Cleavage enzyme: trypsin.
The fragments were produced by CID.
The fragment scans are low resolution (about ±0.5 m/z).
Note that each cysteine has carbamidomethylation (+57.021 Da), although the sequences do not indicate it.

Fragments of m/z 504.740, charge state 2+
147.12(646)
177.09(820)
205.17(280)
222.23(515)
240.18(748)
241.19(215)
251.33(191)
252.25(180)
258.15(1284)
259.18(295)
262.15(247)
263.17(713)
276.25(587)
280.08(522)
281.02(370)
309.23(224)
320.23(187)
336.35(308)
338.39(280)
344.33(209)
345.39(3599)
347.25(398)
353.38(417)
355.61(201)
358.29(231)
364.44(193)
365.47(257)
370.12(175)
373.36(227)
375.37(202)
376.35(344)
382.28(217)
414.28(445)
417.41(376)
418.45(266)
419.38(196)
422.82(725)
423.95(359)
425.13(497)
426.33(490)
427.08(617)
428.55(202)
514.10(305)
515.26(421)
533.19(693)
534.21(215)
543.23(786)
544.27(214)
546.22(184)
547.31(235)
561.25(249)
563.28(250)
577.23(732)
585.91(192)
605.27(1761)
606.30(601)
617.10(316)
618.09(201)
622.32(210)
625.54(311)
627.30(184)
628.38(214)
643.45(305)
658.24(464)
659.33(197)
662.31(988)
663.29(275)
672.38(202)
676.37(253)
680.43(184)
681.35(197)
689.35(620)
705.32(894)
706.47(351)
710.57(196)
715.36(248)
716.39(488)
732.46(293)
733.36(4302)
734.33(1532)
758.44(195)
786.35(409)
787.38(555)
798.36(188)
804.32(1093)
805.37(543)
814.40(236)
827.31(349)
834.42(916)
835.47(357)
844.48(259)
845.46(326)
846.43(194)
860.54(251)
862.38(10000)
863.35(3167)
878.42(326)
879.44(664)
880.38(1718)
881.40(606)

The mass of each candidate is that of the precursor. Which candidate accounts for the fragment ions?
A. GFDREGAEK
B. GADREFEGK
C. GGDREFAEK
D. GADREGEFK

A: GFDREGAEK. b and y ion matches: 13 for A, 7 for B, 8 for C and 8 for D.

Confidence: 0.99
Labelled peaks: y1 147.12, a2 177.09, b2 205.17, y2-H2O or y5-H2O^2+ 258.15, y2 276.25, y6^2+ 345.39, y3 347.25, y5-H2O 515.26, y5 533.19, y5 13C 534.21, b5 605.27, b5 13C 606.30, b6 662.31, b6 13C 663.29, y6-NH3 672.38, y6 689.35, a7 705.32, b7-H2O 715.36, b7-NH3 716.39, b7 733.36, b7 13C 734.33, y7-H2O 786.35, y7-NH3 787.38, y7 804.32, y7 13C 805.37, a8 834.42, b8 862.38, b8 13C 863.35